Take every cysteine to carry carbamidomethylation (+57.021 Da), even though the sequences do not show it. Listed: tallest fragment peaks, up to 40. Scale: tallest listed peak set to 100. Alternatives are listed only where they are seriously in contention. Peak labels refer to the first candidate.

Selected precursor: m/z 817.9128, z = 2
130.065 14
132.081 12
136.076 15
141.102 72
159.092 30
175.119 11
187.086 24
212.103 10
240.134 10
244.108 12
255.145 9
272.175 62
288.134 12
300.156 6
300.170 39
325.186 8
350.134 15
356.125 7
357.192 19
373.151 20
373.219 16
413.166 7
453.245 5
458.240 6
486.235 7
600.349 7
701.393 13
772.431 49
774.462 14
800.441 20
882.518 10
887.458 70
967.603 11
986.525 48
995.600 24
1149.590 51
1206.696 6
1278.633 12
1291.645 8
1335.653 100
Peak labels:
immonium Y 136.076
immonium W 159.092
y1 175.119
WG internal 244.108
y2-17 255.145
y2 272.175
b2 300.170
GEY internal 350.134
b3 357.192
WGE internal 373.151
y3 373.219
a4 458.240
b4 486.235
y5 600.349
y6 701.393
y7 772.431
y8 887.458
y9 986.525
y10 1149.590
y11 1278.633
y12 1335.653
Proposed peptide: LWGEYVDATNLTPR (prob. 99%)
Chemical formula: C74H111N19O23; Theoretical neutral mass: 1633.8100 Da; Mass error: +0.6 ppm; Protein match: Beta-hexosaminidase subunit beta (HEXB, P07686); Residues whose order the peaks leave open: L1-W2, N10-L11

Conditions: Taxon: Homo sapiens. Sample details: clinical group: histologically normal; time: adult; material: monocytes; extract: basic reversed-phase peptide fractionation; method: basic reversed-phase fractionation, LTQ Orbitrap Elite; fraction: 19. Dissociation method: HCD.